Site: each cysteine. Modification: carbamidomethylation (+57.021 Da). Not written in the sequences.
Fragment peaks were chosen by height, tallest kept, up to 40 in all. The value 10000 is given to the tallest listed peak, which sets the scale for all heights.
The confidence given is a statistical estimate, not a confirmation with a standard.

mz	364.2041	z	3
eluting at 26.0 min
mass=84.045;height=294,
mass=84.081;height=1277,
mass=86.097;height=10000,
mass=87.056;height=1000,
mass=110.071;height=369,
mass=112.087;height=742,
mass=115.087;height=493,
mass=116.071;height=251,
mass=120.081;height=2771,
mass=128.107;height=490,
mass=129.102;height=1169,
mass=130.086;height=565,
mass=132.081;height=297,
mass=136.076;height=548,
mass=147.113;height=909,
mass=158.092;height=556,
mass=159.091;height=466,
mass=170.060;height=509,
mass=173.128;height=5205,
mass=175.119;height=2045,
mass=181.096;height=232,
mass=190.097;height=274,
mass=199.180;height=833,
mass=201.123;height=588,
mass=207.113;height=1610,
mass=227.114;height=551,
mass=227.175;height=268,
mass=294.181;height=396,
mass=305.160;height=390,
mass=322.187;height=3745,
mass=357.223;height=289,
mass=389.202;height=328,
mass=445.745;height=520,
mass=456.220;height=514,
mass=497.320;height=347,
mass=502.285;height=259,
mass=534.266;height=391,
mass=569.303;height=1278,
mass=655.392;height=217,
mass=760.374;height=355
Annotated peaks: 175.119 -> y1 +R; 322.187 -> y2 +F; 534.266 -> y4 +PD; 389.202 -> y6(2+) +SR; 445.745 -> y7(2+) +I; 502.285 -> y8(2+) +L; 201.123 -> b2 +SL; 158.092 -> y1-NH3; 305.160 -> y2-NH3; 760.374 -> y6-NH3; 173.128 -> a2; 199.180 -> internal LI-CO; 227.175 -> internal LI; 357.223 -> internal ISR; 456.220 -> internal SRPD; 86.097 -> imm. L/I; 112.087 -> imm. R-NH3; 120.081 -> imm. F
Best match: SLISRPDFR [99%]
Modifications: none
Mass error: -2.4 ppm
Explained intensity: 69%
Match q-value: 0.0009
Observed mass: 1089.590 Da
Order not shown by the fragments: S4-R5, P6-D7

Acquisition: Protein digestion was performed with trypsin. Precursor fragmentation: HCD.